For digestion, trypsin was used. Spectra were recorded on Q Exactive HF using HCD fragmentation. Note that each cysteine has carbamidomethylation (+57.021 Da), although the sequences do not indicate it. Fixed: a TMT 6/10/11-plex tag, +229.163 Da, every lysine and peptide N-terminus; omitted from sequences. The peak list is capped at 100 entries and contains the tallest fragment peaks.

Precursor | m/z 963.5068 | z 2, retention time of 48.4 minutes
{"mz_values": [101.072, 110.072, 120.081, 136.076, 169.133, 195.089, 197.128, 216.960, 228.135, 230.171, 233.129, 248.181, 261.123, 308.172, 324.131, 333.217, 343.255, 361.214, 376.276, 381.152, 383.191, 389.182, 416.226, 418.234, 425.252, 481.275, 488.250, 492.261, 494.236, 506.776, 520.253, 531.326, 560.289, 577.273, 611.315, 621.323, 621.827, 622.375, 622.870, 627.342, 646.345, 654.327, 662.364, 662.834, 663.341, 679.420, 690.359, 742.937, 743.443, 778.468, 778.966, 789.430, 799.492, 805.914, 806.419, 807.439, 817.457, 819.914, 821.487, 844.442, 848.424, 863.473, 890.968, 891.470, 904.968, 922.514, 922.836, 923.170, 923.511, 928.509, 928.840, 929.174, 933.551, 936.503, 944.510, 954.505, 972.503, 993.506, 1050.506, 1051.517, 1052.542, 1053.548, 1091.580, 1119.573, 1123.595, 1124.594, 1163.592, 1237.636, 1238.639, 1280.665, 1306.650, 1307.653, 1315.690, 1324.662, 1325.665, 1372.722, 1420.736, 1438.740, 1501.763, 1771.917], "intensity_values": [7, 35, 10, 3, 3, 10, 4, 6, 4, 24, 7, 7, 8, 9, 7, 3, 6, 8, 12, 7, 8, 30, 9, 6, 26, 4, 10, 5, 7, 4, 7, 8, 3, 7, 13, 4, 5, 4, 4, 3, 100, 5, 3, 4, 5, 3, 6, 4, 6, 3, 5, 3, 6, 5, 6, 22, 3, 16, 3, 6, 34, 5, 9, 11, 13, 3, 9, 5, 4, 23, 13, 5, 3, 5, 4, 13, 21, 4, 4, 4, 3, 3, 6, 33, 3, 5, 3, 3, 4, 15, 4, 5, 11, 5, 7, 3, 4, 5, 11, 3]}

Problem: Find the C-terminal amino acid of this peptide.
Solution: Valine, symbol V.

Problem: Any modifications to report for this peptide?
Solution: Nope.

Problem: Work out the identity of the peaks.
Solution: y4 at 425.252; y6 at 611.315; y8 at 807.439; y9 at 954.505; y12 at 1280.665; b1 at 361.214; b2 at 418.234; b4 at 646.345; b6 at 844.442; b7 at 972.503; b8 at 1119.573; b10 at 1315.690; b11 at 1372.722; b12 at 1501.763; b13(2+) at 819.914; b14(2+) at 848.424; b15(2+) at 904.968; y8-H2O at 789.430; y9-H2O at 936.503; a1 at 333.217; a7 at 944.510; a8 at 1091.580; int. PV-CO at 169.133; int. HG at 195.089; int. PV at 197.128; int. HGI at 308.172; int. GEH at 324.131; int. GEHG at 381.152; int. GLDP at 383.191; int. PVGEH at 520.253; int. PVGEHG at 577.273; immonium Q at 101.072; immonium H at 110.072; immonium F at 120.081; intact tag at 230.171

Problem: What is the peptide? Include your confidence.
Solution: {"MGLDPTQFPVGEHGIV": "99%"}

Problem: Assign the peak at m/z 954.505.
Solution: The peak at m/z 954.505 is the ion y9, which here means the last 9 residues (FPVGEHGIV), charge 1+.

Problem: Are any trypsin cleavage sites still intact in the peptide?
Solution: No missed sites.

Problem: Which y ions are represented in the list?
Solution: y4, y6, y8, y9 and y12.